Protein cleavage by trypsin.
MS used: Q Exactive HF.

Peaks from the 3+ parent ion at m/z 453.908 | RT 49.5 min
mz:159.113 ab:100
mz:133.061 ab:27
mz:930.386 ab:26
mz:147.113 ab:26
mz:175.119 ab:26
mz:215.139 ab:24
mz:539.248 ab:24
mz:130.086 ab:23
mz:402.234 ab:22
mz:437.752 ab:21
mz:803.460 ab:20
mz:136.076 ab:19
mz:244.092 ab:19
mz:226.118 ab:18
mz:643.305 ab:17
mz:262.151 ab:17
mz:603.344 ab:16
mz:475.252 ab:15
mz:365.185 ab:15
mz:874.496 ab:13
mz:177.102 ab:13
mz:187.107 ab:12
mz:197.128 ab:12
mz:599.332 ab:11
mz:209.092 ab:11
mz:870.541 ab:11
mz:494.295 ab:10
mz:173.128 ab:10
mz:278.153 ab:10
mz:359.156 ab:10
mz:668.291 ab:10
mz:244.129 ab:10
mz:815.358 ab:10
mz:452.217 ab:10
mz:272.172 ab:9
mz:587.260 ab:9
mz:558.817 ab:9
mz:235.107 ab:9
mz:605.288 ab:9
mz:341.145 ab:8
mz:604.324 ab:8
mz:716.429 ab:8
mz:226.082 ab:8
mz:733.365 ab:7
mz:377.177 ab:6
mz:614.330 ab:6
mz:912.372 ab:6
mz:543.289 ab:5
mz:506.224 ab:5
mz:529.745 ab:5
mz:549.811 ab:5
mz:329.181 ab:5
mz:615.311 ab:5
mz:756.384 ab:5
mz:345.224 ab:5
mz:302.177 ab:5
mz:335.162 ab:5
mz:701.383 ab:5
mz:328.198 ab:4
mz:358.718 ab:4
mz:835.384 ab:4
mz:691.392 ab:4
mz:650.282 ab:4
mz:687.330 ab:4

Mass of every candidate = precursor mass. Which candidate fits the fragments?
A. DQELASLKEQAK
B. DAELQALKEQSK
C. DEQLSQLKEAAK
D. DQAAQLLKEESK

Answer: A
Matching the b and y ions to the spectrum gives 13 for A, 3 for B, 4 for C and 3 for D.

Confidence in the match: confident
Peak assignments:
y1 147.113
b5-H2O 539.248
y1-NH3 130.086
y7++ 402.234
y8++ 437.752
y7 803.460
b2 244.092
y5 603.344
y4 475.252
y8 874.496
y9++ 494.295
y10++ 558.817
y6 716.429
b2-H2O 226.082
y11-NH3++ 614.330
y10-H2O++ 549.811
y3-NH3 329.181
y5++ 302.177
y3-H2O 328.198
y6++ 358.718
Probably mixed in: SVDKDFESSSMK (3+), giving b2 187.107, y2 278.153, y3 365.185, y4 452.217, y6 668.291, y7 815.358, y8 930.386